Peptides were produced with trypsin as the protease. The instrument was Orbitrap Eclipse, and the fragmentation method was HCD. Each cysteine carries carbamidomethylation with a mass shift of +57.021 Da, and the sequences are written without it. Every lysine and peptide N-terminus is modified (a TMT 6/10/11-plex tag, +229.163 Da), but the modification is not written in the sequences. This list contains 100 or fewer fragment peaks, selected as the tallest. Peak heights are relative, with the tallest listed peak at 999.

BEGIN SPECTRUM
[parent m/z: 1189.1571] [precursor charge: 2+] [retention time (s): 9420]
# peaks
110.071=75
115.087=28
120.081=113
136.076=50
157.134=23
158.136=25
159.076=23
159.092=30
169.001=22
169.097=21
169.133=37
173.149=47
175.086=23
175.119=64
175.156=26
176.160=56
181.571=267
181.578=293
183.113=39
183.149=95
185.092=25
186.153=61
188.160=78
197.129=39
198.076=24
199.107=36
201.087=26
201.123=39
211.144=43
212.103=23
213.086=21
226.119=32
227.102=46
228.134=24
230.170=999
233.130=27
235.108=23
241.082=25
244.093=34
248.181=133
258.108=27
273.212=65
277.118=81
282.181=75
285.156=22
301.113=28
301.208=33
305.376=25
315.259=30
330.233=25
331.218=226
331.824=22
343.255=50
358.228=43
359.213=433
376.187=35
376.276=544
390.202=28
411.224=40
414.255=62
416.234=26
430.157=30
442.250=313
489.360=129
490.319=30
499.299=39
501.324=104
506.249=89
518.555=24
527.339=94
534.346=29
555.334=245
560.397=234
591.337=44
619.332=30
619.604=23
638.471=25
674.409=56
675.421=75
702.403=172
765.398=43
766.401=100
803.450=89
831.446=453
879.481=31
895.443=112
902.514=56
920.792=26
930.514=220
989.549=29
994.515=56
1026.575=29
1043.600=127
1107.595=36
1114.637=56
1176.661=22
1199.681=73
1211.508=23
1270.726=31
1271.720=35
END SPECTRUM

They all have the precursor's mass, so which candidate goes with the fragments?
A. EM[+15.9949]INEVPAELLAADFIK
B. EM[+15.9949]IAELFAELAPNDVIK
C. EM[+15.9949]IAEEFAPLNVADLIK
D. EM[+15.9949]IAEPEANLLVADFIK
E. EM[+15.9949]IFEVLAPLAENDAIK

The answer is EM[+15.9949]IFEVLAPLAENDAIK, option E. Totals of matched b and y ions: 5 for A, 5 for B, 5 for C, 5 for D and 14 for E.

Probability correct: 0.99
Fragment matches: 376.276 y1, 489.360 y2, 560.397 y3, 675.421 y4, 989.549 y7, 1199.681 y9, 1270.726 y10, 359.213 b1, 506.249 b2, 619.332 b3, 766.401 b4, 895.443 b5, 994.515 b6, 1107.595 b7, 442.250 b2-CH4SO, 555.334 b3-CH4SO, 702.403 b4-CH4SO, 831.446 b5-CH4SO, 930.514 b6-CH4SO, 1043.600 b7-CH4SO, 1114.637 b8-CH4SO, 331.218 a1, 591.337 a3, 282.181 internal-LAP, 301.113 internal-NDA, 376.187 internal-FEV, 390.202 internal-IFE, 411.224 internal-PLAE, 430.157 internal-AEND, 120.081 imm F, 230.170 cleaved tag, 1271.720 y10 iso1